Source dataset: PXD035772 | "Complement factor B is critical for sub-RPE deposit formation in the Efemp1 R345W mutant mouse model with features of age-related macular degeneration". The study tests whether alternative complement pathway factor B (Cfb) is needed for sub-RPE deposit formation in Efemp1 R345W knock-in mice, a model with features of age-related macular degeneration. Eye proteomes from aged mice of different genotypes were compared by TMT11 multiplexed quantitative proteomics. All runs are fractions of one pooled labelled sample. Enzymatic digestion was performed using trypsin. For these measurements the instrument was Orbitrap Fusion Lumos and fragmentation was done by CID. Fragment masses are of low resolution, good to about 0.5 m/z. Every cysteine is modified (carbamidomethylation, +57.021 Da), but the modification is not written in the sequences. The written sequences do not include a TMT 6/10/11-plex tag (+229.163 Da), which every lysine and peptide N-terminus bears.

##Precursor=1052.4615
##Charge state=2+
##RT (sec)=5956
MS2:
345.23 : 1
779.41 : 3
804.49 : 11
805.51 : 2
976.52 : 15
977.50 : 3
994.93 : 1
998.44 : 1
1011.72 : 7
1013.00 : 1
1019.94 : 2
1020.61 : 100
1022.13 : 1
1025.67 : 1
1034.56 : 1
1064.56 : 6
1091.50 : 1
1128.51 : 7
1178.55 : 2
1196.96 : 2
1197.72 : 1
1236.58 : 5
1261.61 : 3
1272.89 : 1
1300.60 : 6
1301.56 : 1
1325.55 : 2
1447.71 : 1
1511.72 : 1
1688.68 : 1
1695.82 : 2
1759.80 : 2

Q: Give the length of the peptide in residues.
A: Number of residues: 16.

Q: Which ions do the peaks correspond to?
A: 804.49 -> y6, 976.52 -> y8 +GD, 345.23 -> b1 +D, 779.41 -> b5, 1128.51 -> b8 +M(+15.99)SD, 1300.60 -> b10 +GD, 1688.68 -> b13 +MQE, 805.51 -> y6 M+1, 977.50 -> y8 M+1, 1301.56 -> b10 M+1

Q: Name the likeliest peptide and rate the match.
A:
- DTFGEM(+15.99)SDGDMQEQLR (very strong)